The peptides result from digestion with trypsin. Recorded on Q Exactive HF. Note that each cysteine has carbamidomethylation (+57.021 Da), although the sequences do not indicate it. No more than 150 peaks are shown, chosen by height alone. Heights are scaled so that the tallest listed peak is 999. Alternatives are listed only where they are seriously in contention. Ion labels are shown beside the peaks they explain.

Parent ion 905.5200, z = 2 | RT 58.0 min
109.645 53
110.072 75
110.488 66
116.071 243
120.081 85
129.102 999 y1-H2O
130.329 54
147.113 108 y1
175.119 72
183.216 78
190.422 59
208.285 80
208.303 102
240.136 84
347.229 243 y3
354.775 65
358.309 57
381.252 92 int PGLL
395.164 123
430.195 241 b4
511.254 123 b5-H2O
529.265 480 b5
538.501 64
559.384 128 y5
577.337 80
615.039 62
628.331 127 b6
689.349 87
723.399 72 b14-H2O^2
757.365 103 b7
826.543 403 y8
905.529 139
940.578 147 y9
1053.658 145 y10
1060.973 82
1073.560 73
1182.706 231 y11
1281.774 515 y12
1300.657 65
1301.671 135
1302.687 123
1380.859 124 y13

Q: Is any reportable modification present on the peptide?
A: No reportable modification.

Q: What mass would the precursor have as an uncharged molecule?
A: That works out to 1809.025 Da: (m/z − 1.00728) × 2.

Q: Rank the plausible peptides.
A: DGEKVVEINPGLLVTVK
Assignment confidence: firm, 99%
Runners-up: none in contention

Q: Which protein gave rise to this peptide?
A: Peroxisomal sarcosine oxidase (PIPOX, Q9P0Z9), residues 171 to 187.

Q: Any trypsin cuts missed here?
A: The count is 1, after K4.

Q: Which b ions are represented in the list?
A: b4, b5, b6 and b7.